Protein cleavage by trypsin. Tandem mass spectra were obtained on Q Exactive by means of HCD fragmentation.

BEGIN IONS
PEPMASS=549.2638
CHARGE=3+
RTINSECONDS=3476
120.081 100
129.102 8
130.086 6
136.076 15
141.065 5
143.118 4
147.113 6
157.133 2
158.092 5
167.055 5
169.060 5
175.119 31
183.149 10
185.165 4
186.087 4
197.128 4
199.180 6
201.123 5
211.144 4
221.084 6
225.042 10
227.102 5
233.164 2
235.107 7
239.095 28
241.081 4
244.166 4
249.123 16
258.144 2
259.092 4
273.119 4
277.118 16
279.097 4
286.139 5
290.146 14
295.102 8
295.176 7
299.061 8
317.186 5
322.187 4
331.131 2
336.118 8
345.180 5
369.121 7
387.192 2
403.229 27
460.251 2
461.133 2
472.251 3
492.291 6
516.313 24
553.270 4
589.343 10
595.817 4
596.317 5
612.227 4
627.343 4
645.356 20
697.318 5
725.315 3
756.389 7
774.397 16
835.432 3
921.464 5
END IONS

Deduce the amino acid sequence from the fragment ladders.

From precursor m/z 549.2638 and charge 3+, the neutral mass comes to 1644.770 Da.

y ions, from the C-terminus, starting at water plus a proton (19.018):
y1 175.119: +156.101 = R
y2 290.146: +115.027 = D
y3 403.229: +113.083 = L/I
y4 516.313: +113.084 = L/I
y5 645.356: +129.043 = E
y6 774.397: +129.041 = E
y7 921.464: +147.067 = F
MH+ minus the last y ion: 724.31 = a stretch of undetermined residues

b ions read from the N-terminal end; the starting point is a proton (1.007):
b2 277.118: +276.111 = possibly E + F (order not shown)
b(n) 612.227: +335.109 = a stretch of undetermined residues
b(n) 725.315: +113.088 = L/I

These steps get as far as {276.111}{335.109}LFEELLDR, leaving the gaps open. L is written for L/I.

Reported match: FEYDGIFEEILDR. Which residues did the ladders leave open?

FE weighs 276.111, for the gap of 276.111.
YDG weighs 335.112, for the gap of 335.109.
Peptide mass: 1644.767 Da (calculated).

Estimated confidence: 99%
Fragment annotation: imm(F) 120.081, imm(Y) 136.076, y1-NH3 158.092, y1 175.119, int. EE-H2O 241.081, a2 249.123, int. EE 259.092, y2-NH3 273.119, b2 277.118, int. YD 279.097, int. DGI 286.139, y2 290.146, int. YDG 336.118, y3 403.229, y4 516.313, b5 612.227, y5-H2O 627.343, y5 645.356, a6 697.318, b6 725.315, y6-H2O 756.389, y6 774.397, y7 921.464